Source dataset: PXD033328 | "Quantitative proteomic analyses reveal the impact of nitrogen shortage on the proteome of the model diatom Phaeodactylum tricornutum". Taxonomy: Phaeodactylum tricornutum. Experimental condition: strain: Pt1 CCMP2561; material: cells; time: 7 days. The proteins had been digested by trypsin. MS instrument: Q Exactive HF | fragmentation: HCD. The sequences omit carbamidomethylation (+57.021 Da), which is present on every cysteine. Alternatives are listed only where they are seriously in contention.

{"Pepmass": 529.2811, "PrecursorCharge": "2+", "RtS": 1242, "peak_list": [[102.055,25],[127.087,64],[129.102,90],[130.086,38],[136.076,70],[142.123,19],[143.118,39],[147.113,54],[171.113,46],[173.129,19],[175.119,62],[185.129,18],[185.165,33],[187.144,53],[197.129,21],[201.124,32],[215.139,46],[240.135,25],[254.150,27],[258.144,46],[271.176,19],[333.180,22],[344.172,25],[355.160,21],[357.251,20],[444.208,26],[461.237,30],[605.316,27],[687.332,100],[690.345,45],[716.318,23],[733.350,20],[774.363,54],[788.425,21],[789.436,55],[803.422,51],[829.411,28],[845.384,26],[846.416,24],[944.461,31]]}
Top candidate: LGLSPEQGEK
Estimated confidence: very strong
Mass error: +2.4 ppm
Bond coverage: 7 of 9
Protein: Translocator of the inner chloroplast envelope membrane 110k (Tic110, B7GEF3)
Position in protein: 971-980
Species: Phaeodactylum tricornutum
Measured neutral mass: 1056.548 Da
Stretches of unproven order: P5-E6, G8-E9
Marked peaks: 147.11 y1, 333.18 y3, 461.24 y4, 687.33 y6, 344.17 y6²⁺, 774.36 y7, 944.46 y9, 171.11 b2, 129.10 y1-H2O, 130.09 y1-NH3, 258.14 y2-H2O, 444.21 y4-NH3, 143.12 a2, 355.16 PEQ internal, 102.06 E immonium